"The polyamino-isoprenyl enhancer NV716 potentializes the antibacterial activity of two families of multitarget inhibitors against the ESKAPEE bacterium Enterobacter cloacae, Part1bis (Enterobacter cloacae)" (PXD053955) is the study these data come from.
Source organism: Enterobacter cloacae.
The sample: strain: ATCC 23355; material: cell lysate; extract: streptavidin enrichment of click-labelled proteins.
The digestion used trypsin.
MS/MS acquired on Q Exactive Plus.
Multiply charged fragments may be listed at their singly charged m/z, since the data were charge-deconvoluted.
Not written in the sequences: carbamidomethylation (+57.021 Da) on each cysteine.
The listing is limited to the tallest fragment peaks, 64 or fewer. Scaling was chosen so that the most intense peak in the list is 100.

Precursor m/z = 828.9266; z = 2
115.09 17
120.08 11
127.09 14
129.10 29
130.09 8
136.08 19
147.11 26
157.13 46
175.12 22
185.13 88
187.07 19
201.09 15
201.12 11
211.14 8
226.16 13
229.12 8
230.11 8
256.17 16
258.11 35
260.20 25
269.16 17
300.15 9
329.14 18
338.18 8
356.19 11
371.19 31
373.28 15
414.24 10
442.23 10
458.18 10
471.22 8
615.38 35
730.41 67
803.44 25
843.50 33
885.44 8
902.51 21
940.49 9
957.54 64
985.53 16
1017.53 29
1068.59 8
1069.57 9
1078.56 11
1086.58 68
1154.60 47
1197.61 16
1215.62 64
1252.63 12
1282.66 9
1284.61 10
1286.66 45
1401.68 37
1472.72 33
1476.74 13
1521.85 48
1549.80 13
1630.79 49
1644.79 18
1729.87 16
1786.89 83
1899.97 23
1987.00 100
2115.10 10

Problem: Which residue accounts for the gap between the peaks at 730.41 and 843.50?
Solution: Peak-to-peak difference 113.09; matches leucine or isoleucine (L/I), residue mass 113.08.

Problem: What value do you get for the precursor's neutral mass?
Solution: Evaluating 2 × (m/z − 1.00728) gives 1655.839 Da.

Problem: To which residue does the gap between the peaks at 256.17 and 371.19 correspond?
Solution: The two peaks differ by 115.02; this matches aspartate (D), residue mass 115.03.

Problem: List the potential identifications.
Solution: LAADAEENIDNQLLK
Match confidence: 99%
Also possible: none

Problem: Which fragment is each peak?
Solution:
m/z 185.13: b2
m/z 1086.58: y9
m/z 730.41: y6
m/z 1215.62: y10
m/z 957.54: y8
m/z 157.13: a2
m/z 1286.66: y11
m/z 1401.68: y12
m/z 615.38: y5
m/z 258.11: internal AAD
m/z 1472.72: y13
m/z 843.50: y7
m/z 371.19: b4
m/z 129.10: y1-H2O
m/z 147.11: y1
m/z 260.20: y2
m/z 187.07: internal AD
m/z 329.14: internal AADA
m/z 256.17: b3
m/z 1197.61: y10-H2O
m/z 201.09: internal AE
m/z 373.28: y3
m/z 201.12: internal ID-CO
m/z 356.19: internal NQL
m/z 414.24: a5
m/z 442.23: b5
m/z 130.09: y1-NH3
m/z 229.12: internal ID
m/z 471.22: internal IDNQ

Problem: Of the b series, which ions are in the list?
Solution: b2, b3, b4 and b5.